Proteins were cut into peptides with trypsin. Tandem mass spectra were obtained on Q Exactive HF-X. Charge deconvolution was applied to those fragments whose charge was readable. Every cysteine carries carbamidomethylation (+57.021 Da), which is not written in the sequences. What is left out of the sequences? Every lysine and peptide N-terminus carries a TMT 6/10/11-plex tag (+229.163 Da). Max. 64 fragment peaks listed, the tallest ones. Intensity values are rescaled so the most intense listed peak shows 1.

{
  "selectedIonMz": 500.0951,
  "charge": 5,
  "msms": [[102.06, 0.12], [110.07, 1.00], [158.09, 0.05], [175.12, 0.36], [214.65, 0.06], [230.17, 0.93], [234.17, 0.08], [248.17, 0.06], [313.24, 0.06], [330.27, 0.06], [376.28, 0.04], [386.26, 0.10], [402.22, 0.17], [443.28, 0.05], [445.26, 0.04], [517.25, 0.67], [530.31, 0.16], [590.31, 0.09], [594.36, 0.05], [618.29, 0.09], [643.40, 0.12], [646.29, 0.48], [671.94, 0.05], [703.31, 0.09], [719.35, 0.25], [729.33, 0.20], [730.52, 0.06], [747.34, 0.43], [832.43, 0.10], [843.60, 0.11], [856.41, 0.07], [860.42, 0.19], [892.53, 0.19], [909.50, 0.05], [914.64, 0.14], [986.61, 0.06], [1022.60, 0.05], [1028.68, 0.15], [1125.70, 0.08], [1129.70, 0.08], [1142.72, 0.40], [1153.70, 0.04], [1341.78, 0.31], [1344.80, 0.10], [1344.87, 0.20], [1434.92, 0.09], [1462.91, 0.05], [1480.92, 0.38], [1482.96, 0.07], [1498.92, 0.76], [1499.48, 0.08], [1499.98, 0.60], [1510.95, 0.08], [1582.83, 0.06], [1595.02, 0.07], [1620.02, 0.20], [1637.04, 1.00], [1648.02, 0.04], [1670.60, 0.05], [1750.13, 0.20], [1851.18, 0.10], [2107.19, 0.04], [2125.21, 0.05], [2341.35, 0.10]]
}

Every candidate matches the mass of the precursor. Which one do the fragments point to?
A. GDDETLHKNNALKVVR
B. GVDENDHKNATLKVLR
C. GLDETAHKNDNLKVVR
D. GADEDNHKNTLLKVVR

Answer: A

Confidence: 99%
Identified fragments:
102.06,E immonium
110.07,H immonium
158.09,y_1-NH3
175.12,y_1
230.17,intact tag
402.22,b_2
517.25,b_3
618.29,a_4
646.29,b_4
719.35,a_5
729.33,b_5-H2O
730.52,y_4
747.34,b_5
832.43,a_6
843.60,y_5
860.42,b_6
914.64,y_6
1028.68,y_7
1125.70,y_8-NH3
1142.72,y_8
1482.96,y_9-NH3
1499.98,y_9
1582.83,b_10
1620.02,y_10-NH3
1637.04,y_10
1750.13,y_11
1851.18,y_12
2107.19,b_13-NH3